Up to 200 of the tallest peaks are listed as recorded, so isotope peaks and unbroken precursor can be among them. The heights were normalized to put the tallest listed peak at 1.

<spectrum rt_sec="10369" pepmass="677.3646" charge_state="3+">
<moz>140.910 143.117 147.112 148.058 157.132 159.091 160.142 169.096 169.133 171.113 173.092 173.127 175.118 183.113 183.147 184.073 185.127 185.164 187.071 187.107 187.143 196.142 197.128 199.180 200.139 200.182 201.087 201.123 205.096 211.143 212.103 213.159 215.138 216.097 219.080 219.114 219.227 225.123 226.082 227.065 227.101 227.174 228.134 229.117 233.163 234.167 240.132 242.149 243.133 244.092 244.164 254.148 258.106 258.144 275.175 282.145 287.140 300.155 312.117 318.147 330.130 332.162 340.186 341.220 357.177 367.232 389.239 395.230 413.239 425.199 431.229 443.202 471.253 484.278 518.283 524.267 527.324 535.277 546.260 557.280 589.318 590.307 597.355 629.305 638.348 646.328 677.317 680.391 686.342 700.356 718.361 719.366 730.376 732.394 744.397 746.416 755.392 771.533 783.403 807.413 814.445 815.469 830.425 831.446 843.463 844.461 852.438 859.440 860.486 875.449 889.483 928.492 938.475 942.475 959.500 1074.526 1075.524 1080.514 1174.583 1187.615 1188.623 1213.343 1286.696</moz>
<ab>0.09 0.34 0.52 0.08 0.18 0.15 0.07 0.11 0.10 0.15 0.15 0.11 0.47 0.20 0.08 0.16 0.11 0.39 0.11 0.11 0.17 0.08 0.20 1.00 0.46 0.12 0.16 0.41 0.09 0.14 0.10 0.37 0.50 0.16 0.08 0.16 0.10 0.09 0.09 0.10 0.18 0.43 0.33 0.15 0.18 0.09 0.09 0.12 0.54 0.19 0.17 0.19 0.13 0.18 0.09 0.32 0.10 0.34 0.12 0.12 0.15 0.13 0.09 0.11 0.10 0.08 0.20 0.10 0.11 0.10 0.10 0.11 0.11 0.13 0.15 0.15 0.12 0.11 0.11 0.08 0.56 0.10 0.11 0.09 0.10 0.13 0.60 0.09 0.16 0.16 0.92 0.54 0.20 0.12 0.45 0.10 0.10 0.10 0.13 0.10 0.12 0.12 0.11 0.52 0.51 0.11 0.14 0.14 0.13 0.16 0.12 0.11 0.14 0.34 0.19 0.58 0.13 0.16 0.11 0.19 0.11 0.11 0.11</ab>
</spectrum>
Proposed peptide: ILGELAM[Oxidation]VLDQIEAELEK, probability 0.99
Modified residues: oxidation on M7 | Molecular formula: C89H152N20O31S | Theoretical neutral mass: 2029.0653 Da | Share of listed intensity explained: 41% | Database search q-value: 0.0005 | Organism: Mus musculus | Neutral mass: 2029.072 Da | Residues whose order the peaks leave open: G3-E4, L5-A6, L16-E17
Fragment annotation: y1 at 147.11, a2 at 199.18, a2 isotope at 200.18, b2 at 227.17, y2-H2O at 258.14, int. LGE-H2O at 282.15, int. LGE at 300.16, int. EAE-H2O at 312.12, int. AM[Oxidation]V at 318.15, int. EAE at 330.13, int. LAM[Oxidation] at 332.16, int. LDQ at 357.18, y3 at 389.24, b4-H2O at 395.23, b4 at 413.24, int. LAM[Oxidation]V at 431.23, y8-H2O 2+ at 471.25, y4 at 518.28, y5 at 589.32, b6 at 597.36, y6-H2O at 700.36, y6 at 718.36, y6 isotope at 719.37, b7 at 744.40, a8 at 815.47, y7 at 831.45, b8 at 843.46, b8 isotope at 844.46, y8-NH3 at 942.48, y8 at 959.50, y9 at 1074.53, y9 isotope at 1075.52, y10 at 1187.62, y10 isotope at 1188.62, y11 at 1286.70

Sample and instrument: The sample was taken from Mus musculus. Conditions of this sample: genotype: wild type. enzyme=trypsin. Instrument and fragmentation method: Q Exactive Plus, HCD.